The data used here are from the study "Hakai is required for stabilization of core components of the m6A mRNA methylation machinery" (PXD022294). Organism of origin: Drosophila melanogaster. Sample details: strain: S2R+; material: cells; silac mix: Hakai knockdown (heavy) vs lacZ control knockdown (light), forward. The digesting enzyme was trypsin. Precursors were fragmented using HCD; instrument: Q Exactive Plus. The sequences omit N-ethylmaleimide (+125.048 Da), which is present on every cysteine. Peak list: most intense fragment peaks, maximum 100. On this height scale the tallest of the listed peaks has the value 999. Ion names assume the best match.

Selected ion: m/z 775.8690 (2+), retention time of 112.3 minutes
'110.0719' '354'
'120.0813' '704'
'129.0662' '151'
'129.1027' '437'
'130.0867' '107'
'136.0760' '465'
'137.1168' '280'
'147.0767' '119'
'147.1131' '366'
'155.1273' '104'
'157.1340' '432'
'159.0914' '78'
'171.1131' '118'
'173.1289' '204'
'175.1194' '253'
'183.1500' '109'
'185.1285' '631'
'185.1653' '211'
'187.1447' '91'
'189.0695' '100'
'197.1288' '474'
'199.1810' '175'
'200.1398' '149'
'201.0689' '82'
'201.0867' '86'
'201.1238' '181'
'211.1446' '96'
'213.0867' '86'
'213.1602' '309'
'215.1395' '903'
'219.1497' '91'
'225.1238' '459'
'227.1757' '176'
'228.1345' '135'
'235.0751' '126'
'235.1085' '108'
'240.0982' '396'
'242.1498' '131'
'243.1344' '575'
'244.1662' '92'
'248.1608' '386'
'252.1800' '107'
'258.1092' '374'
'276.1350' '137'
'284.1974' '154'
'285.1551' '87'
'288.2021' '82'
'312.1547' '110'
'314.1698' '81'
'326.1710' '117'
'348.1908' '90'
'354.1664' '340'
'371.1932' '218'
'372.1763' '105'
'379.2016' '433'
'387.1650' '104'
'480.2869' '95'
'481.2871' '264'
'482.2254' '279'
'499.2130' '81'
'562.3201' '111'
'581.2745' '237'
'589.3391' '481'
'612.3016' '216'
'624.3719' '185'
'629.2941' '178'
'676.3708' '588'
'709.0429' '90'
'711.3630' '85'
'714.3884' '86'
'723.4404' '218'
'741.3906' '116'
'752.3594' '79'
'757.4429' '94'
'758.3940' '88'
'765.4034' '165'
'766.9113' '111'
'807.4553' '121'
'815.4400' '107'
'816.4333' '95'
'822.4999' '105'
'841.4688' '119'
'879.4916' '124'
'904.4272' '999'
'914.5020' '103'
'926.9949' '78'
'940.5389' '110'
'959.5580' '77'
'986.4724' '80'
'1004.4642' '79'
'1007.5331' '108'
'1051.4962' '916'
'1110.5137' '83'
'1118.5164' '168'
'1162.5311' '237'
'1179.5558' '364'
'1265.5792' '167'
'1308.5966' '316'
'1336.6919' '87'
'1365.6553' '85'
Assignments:
| m/z | ion |
|---|---|
| 147.1131 | y1+ |
| 248.1608 | y2+ |
| 379.2016 | y3+ |
| 589.3391 | y5+ |
| 676.3708 | y6+ |
| 904.4272 | y7+ |
| 1051.4962 | y8+ |
| 1179.5558 | y9+ |
| 1308.5966 | y10+ |
| 243.1344 | b2+ |
| 372.1763 | b3+ |
| 129.1027 | y1-H2O+ |
| 130.0867 | y1-NH3+ |
| 1162.5311 | y9-NH3+ |
| 581.2745 | y9-H2O++ |
| 225.1238 | b2-H2O+ |
| 354.1664 | b3-H2O+ |
| 482.2254 | b4-H2O+ |
| 629.2941 | b5-H2O+ |
| 215.1395 | a2+ |
| 183.1500 | int. PI-CO |
| 211.1446 | int. PI |
| 240.0982 | int. EQ-H2O |
| 258.1092 | int. EQ |
| 276.1350 | int. QF |
| 371.1932 | int. LEQ |
| 120.0813 | immonium F |
Leading candidate: ELEQFCSPIMTK
Confidence: firm, 99%
Modifications: only the fixed ones | Formula: C68H107N15O22S2 | Precursor mass error: +5.0 ppm | Share of listed intensity explained: 50% | Cleavages seen: 9 of 11 | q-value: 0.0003 | Taxon: Drosophila melanogaster | Measured neutral mass: 1549.723 Da